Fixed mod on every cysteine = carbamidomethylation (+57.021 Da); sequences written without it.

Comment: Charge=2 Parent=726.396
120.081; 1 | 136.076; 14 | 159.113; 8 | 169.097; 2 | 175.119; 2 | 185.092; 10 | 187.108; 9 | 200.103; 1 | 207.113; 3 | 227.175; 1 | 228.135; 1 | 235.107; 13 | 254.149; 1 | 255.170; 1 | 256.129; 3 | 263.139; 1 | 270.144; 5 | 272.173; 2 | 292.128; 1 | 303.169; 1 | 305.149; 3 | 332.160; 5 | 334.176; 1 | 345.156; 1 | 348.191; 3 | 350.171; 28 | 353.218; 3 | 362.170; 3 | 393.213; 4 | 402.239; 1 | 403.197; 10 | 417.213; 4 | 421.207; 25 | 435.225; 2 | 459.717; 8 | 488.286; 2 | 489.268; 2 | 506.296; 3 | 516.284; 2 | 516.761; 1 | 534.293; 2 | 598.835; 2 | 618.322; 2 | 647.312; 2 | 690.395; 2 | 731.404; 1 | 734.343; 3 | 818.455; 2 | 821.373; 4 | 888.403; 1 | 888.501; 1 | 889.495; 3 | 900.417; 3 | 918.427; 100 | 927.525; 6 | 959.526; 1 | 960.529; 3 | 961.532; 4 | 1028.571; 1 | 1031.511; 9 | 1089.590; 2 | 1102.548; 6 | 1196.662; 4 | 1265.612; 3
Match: (+42.01)-AAAPATPVLGKDGK(+114.04), probability 0.80; or (+42.01)-AAAPATPVLGK(+114.04)DGK, probability 0.10
Source protein: UDP-glucuronate decarboxylase (A0A0F7SHV6)
Organism: Phaffia rhodozyma
Neutral mass: 1450.777 Da
Fragment ions under the best match: [(185.092, "b2"), (927.525, "y8"), (1196.662, "y11"), (256.129, "b3"), (618.322, "y5"), (598.835, "y11 2+"), (1028.571, "y9"), (731.404, "y6"), (228.135, "a3")]
Looks chimeric with: SVYALPSSSNSSPR (2+), giving y1 175.119, b2 187.108, y2 272.173, b3 350.171, b4 421.207, b5 534.293, y6 647.312, y7 734.343, y8 821.373, y9 918.427, y10 1031.511, y11 1102.548, y12 1265.612

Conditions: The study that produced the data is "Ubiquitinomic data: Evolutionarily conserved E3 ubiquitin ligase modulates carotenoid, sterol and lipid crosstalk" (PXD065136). Species: Phaffia rhodozyma. Experimental condition: strain: CBS 6938; material: cells; time: 12 h culture; extract: K-ε-GG ubiquitin remnant peptide enrichment. Proteins were proteolysed with trypsin. The measurements used Q Exactive HF-X as the mass spectrometer and HCD for fragmentation.